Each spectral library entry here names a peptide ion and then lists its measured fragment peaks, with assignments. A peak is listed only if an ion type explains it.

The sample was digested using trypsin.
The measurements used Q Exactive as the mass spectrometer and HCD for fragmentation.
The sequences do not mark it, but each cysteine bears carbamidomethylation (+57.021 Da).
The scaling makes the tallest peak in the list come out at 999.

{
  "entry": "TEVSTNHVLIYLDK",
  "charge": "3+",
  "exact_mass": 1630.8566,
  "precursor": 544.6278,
  "mz_values": [863.532,764.459,651.856,651.375,538.287,500.795,452.224,440.189,392.182,390.239,375.225,353.156,351.178,350.218,326.244,277.155,262.140,252.110,249.160,245.113,244.130,237.134,231.098,229.118,227.176,213.160,213.087,209.140,203.103,201.124,199.181,187.108,147.113,136.076,130.086,129.102],
  "intensity_values": [71,124,43,68,172,55,42,93,66,83,167,55,49,43,39,107,449,81,118,55,53,54,580,34,69,48,46,60,999,105,53,39,370,353,268,270],
  "annotation": ["y7","y6","y11(2+)","y5","y4","y8(2+)","int(TNHV)","int(STNH)","int(YLD)","int(LIY)","y3","int(TNH)","int(NHV)","int(HVL)","int(VLI)","int(IY)","y2","int(NH)","int(IY-CO)","y2-NH3","y2-H2O","int(HV)","b2","int(EV)","int(LI)","int(VL)","b2-H2O","int(HV-CO)","a2","int(EV-CO)","int(LI-CO)","int(VS)","y1","Y immonium","y1-NH3","y1-H2O"]
}
P(correct): 0.99

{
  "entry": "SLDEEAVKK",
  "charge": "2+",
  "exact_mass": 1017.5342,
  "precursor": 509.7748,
  "mz_values": [818.427,703.392,574.360,445.312,445.156,374.275,374.120,330.130,316.151,312.119,275.208,257.198,245.077,229.119,228.171,217.082,201.124,201.087,173.129,147.113,130.086,129.102],
  "intensity_values": [191,67,41,53,180,50,144,34,43,11,149,45,113,21,49,49,134,32,999,79,43,289],
  "annotation": ["y7","y6","y5","y4","int(DEEA)","y3","int(DEE)","int(EEA)","b3","int(EEA-H2O)","y2","y2-H2O","int(DE)","int(LD)","int(VK)","int(DE-CO)","b2","int(EA)","a2","y1","y1-NH3","y1-H2O"]
}
P(correct): 0.99

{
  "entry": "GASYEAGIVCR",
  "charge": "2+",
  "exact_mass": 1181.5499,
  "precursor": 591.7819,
  "mz_values": [1054.505,967.466,804.404,786.391,675.361,604.324,547.306,434.218,417.194,335.149,318.123,242.149,216.098,198.088,175.119,158.093,136.076,129.066],
  "intensity_values": [74,66,337,67,526,362,69,148,76,94,155,47,113,69,226,53,999,102],
  "annotation": ["y9","y8","y7","y7-H2O","y6","y5","y4","y3","y3-NH3","y2","y2-NH3","int(AGI)","b3","b3-H2O","y1","y1-NH3","Y immonium","b2"]
}
P(correct): 0.99

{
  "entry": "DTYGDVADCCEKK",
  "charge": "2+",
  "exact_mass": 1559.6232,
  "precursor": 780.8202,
  "mz_values": [1344.562,1181.494,1124.470,1009.444,910.376,839.338,724.312,591.247,578.208,565.139,564.282,552.195,534.183,450.111,437.166,418.175,404.251,400.165,386.241,362.135,347.102,336.119,321.068,290.081,276.065,275.208,272.124,265.117,237.123,221.092,217.082,215.103,199.071,189.087,187.108,147.113,136.076,133.043,130.086,129.102],
  "intensity_values": [37,168,61,106,251,133,179,24,27,25,63,30,31,55,37,32,30,22,34,101,47,264,39,56,30,93,35,29,84,58,138,24,71,181,42,62,999,42,39,126],
  "annotation": ["y11","y10","y9","y8","y7","y6","y5","y10(2+)","int(CCEK)","int(DCCE)","y4","b5","b5-H2O","int(CCE)","b4","int(CEK)","y3","int(CEK-H2O)","y3-H2O","b3-H2O","int(ADC)","int(YGD)","int(CC)","int(CE)","int(DC)","y2","int(GDV)","int(TY)","int(TY-CO)","int(YG)","b2","int(DV)","b2-H2O","a2","int(DV-CO)","y1","Y immonium","C(cam) immonium","y1-NH3","y1-H2O"]
}
P(correct): 0.99

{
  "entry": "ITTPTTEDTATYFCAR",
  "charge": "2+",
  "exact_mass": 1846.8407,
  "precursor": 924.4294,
  "mz_values": [1633.719,1104.479,1087.453,1086.467,989.452,971.437,888.404,817.367,716.318,553.256,536.229,406.187,389.161,300.155,282.145,246.156,215.139,203.103,199.108,197.129,187.144,185.092,181.097,175.119,171.113,158.092,136.076],
  "intensity_values": [129,880,54,87,999,56,502,555,348,316,95,208,133,106,345,108,104,42,257,407,148,255,210,282,316,47,68],
  "annotation": ["y14","y9","y9-NH3","y9-H2O","y8","y8-H2O","y7","y6","y5","y4","y4-NH3","y3","y3-NH3","int(TTP)","int(TTP-H2O)","y2","b2","int(TT)","int(TP)","b2-H2O","a2","int(TT-H2O)","int(TP-H2O)","y1","int(TP-CO)","y1-NH3","Y immonium"]
}
P(correct): 0.98